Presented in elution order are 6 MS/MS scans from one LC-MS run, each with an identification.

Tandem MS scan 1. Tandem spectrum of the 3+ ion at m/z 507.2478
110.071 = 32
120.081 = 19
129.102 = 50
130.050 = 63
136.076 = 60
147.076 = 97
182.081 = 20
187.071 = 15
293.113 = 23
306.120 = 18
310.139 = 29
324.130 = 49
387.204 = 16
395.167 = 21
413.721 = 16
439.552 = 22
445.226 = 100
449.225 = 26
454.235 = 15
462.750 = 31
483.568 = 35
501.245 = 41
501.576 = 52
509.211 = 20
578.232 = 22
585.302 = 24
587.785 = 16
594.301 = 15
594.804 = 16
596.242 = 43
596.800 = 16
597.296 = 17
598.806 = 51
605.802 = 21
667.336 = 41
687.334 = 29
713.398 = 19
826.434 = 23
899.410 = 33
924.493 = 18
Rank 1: ADHANSPNKKFYQ (very high, 99%)
Theoretical neutral mass: 1518.7215 Da
Taxon: Homo sapiens
Measured neutral mass: 1518.722 Da
Residues the ladder does not order: P7-N8, K10-F11
Labelled peaks:
110.071 → imm H
120.081 → imm F
130.050 → y1-NH3
136.076 → imm Y
147.076 → y1
187.071 → b2
293.113 → y2-NH3
306.120 → b3-H2O
310.139 → y2
324.130 → b3
395.167 → b4
445.226 → y11 3+
454.235 → y7-NH3 2+
462.750 → y7 2+
483.568 → y12 3+
501.245 → parent-H2O 3+
501.576 → parent-NH3 3+
509.211 → b5
578.232 → b6-H2O
585.302 → y4
596.242 → b6
596.800 → b11-H2O 2+
598.806 → y10 2+
605.802 → b11 2+
667.336 → y11 2+
687.334 → b12 2+
713.398 → y5
924.493 → y7

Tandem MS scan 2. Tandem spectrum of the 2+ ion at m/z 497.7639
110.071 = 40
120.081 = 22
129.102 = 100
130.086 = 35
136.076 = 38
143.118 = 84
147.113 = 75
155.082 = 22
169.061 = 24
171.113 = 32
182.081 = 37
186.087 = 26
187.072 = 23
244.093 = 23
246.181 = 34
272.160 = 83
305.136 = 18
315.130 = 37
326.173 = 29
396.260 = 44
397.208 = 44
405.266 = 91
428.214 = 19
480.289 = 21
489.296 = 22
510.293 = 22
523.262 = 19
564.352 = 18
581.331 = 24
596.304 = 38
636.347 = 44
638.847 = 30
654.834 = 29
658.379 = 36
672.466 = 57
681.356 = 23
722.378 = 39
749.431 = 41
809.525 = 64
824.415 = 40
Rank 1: AVNEAIKSY (very high, 99%)
Theoretical neutral mass: 993.5131 Da
Taxon: Homo sapiens
Measured neutral mass: 993.513 Da
Residues the ladder does not order: A1-V2, N3-E4, K7-S8
Labelled peaks:
136.076 → imm Y
143.118 → a2
171.113 → b2
182.081 → y1
315.130 → internal-NEA
397.208 → y3
428.214 → internal-NEAI
510.293 → y4
581.331 → y5
824.415 → y7
Further peaks fit a co-eluting peptide: GQHTVLLVK (2+), giving y1 147.113, b2 186.087, y2 246.181, b5 523.262, b6 636.347, y6 672.466, b7 749.431, y7 809.525

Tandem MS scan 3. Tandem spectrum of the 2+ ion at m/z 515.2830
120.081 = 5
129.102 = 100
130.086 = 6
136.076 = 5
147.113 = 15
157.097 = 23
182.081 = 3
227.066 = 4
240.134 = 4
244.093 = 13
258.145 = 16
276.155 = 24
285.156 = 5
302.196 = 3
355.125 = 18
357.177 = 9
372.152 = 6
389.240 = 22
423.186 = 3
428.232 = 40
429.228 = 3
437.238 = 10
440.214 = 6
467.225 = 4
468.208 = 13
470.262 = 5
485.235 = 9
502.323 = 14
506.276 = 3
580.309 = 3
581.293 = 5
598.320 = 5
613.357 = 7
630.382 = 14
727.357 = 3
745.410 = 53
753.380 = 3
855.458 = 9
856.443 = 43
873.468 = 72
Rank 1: GVQDQLIEK (very high, 99%)
Theoretical neutral mass: 1028.5502 Da
Taxon: Homo sapiens
Measured neutral mass: 1028.551 Da
Residues the ladder does not order: G1-V2
Labelled peaks:
129.102 → a2
130.086 → y1-NH3
147.113 → y1
157.097 → b2
244.093 → internal-QD
258.145 → y2-H2O
276.155 → y2
285.156 → b3
357.177 → internal-DQL
372.152 → internal-QDQ
389.240 → y3
428.232 → y7-H2O 2+
437.238 → y7 2+
470.262 → internal-DQLI
485.235 → internal-QDQL
502.323 → y4
506.276 → parent-H2O 2+
613.357 → y5-NH3
630.382 → y5
745.410 → y6
855.458 → y7-H2O
856.443 → y7-NH3
873.468 → y7

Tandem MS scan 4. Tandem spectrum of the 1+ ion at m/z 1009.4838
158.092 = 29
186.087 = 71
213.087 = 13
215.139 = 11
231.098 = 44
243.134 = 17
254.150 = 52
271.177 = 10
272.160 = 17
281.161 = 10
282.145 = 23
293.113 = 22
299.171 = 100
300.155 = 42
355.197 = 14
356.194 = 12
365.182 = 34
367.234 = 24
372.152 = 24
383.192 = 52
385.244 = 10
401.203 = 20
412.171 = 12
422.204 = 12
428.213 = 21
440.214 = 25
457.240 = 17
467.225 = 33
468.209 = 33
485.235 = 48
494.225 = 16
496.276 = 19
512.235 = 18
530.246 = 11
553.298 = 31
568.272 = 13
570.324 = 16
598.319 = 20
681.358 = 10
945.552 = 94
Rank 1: NAIEGLTEY (very high, 99%)
Theoretical neutral mass: 1008.4764 Da
Taxon: Homo sapiens
Measured neutral mass: 1008.477 Da
Residues the ladder does not order: N1-A2, T7-Y9
Labelled peaks:
158.092 → a2
186.087 → b2
254.150 → internal-GLT-H2O
271.177 → a3
272.160 → internal-GLT
282.145 → internal-IEG-H2O
293.113 → y2-H2O
299.171 → b3
300.155 → internal-IEG
401.203 → internal-EGLT
412.171 → y3
428.213 → b4
457.240 → a5
467.225 → b5-H2O
468.209 → b5-NH3
485.235 → b5
570.324 → a6
598.319 → b6
681.358 → b7-H2O

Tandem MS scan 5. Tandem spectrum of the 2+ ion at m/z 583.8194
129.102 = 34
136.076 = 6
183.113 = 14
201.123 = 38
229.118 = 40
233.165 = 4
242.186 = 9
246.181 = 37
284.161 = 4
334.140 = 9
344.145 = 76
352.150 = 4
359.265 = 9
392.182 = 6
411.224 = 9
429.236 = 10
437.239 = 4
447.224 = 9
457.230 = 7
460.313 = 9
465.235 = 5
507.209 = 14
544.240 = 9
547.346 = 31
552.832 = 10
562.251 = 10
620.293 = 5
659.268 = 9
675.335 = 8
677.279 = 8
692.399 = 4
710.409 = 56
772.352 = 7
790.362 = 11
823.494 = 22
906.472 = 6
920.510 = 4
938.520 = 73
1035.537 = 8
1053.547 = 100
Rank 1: IDDLYSTIKV (very high, 99%)
Theoretical neutral mass: 1165.6231 Da
Taxon: Homo sapiens
Measured neutral mass: 1165.624 Da
Residues the ladder does not order: K9-V10
Labelled peaks:
136.076 → imm Y
201.123 → a2
229.118 → b2
242.186 → internal-IK
246.181 → y2
334.140 → internal-YST-H2O
344.145 → b3
352.150 → internal-YST
359.265 → y3
392.182 → internal-DLY
429.236 → a4
457.230 → b4
460.313 → y4
465.235 → internal-LYST
507.209 → internal-DDLY
547.346 → y5
620.293 → b5
692.399 → y6-H2O
710.409 → y6
790.362 → b7-H2O
823.494 → y7
920.510 → y8-H2O
938.520 → y8
1035.537 → y9-H2O
1053.547 → y9

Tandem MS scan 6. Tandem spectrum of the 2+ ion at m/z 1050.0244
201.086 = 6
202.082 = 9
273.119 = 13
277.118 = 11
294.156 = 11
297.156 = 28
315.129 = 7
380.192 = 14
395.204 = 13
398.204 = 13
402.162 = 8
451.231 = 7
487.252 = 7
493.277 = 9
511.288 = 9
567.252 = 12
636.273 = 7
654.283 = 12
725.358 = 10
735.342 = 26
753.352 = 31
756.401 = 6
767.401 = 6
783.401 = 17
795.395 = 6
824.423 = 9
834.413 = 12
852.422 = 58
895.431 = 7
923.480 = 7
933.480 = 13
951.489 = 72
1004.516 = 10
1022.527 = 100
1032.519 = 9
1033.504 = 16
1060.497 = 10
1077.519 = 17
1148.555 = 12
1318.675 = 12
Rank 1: GVHTGDSVVVAPAQTLSNAEF (high, 90%)
Theoretical neutral mass: 2098.0331 Da
Taxon: Homo sapiens
Measured neutral mass: 2098.034 Da
Residues the ladder does not order: G1-H3, G5-D6, P12-Q14, T15-F21
Labelled peaks:
201.086 → internal-AE
202.082 → internal-SN
273.119 → internal-SNA
277.118 → y2-H2O
294.156 → b3
297.156 → internal-PAQ
315.129 → internal-NAE
395.204 → b4
398.204 → internal-PAQT
402.162 → internal-SNAE
511.288 → internal-PAQTL
567.252 → b6
636.273 → b7-H2O
654.283 → b7
725.358 → a8
735.342 → b8-H2O
753.352 → b8
824.423 → a9
834.413 → b9-H2O
852.422 → b9
933.480 → b10-H2O
951.489 → b10
1004.516 → b11-H2O
1022.527 → b11
1060.497 → y10-NH3
1077.519 → y10
1148.555 → y11
1318.675 → b14

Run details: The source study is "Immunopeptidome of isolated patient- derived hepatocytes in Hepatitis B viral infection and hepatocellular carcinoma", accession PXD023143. Source organism: Homo sapiens. Conditions of this sample: extract: HLA-I bound peptides (immunoprecipitation). Enzyme: none (no digestion step). Fragment spectra were generated by HCD and measured on Orbitrap Fusion Lumos.